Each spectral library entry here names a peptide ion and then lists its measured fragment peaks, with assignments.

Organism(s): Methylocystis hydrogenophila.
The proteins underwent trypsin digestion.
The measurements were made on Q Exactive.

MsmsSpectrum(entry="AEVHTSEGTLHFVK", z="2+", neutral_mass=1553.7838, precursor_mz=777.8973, productMz=np.array([110.072, 120.081, 129.102, 130.086, 136.076, 147.113, 173.092, 175.119, 186.124, 201.087, 209.140, 217.064, 219.150, 237.135, 239.114, 246.181, 261.156, 262.085, 285.134, 300.155, 332.194, 338.182, 384.203, 391.161, 393.250, 394.172, 409.219, 425.149, 432.204, 437.215, 445.278, 496.735, 505.736, 510.265, 520.252, 530.310, 538.262, 544.344, 546.269, 555.273, 567.781, 572.772, 581.778, 607.287, 615.282, 619.319, 625.292, 628.325, 632.307, 641.315, 643.396, 646.306, 655.311, 660.349, 662.410, 668.853, 669.363, 677.859, 690.849, 695.842, 704.849, 705.346, 708.330, 713.849, 726.341, 736.326, 742.384, 747.367, 754.339, 759.422, 759.891, 760.413, 768.893, 772.364, 801.462, 863.393, 871.426, 873.411, 894.391, 912.395, 930.509, 972.483, 1002.520, 1007.482, 1010.472, 1017.536, 1025.494, 1073.550, 1074.564, 1100.569, 1109.542, 1118.583, 1130.577, 1134.551, 1144.537, 1162.546, 1255.646, 1293.658, 1309.620, 1354.708]), intensity=np.array([99, 9, 21, 7, 6, 26, 7, 5, 5, 40, 9, 6, 3, 24, 18, 19, 9, 16, 6, 6, 12, 6, 6, 11, 31, 3, 30, 12, 5, 49, 9, 5, 10, 5, 6, 27, 27, 3, 7, 11, 14, 22, 80, 7, 5, 44, 9, 83, 8, 14, 9, 17, 54, 5, 9, 27, 10, 41, 6, 7, 21, 22, 3, 3, 8, 7, 5, 3, 9, 3, 9, 18, 72, 6, 24, 5, 9, 10, 8, 8, 12, 10, 7, 20, 6, 60, 20, 5, 5, 10, 6, 100, 16, 6, 3, 16, 28, 6, 6, 5]), assignment=["imm(H)", "imm(F)", "y1-H2O", "y1-NH3", "", "y1", "a2", "", "", "b2", "VH-CO internal", "", "", "VH internal", "HT internal", "y2", "", "", "HF internal", "b3", "", "VHT internal", "HFV internal", "", "y3", "", "a4", "", "", "b4", "", "", "", "a5", "b5-H2O", "y4", "b5", "", "", "", "", "b11-H2O++", "b11++", "b6-H2O", "", "y11-H2O++", "b6", "y11++", "", "", "y5", "b12-H2O++", "b12++", "", "", "y12-H2O++", "", "y12++", "", "b13-H2O++", "b13++", "b13++ isotope", "", "", "a7", "b7-H2O", "y13++", "", "b7", "", "", "", "precursor-H2O++", "", "y7", "", "", "", "b9-H2O", "b9", "y8", "", "", "b10-H2O", "", "y9", "b10", "", "", "y10-H2O", "", "y10", "", "a11", "b11-H2O", "b11", "y11", "", "b12", "y12"])
Match probability: 0.99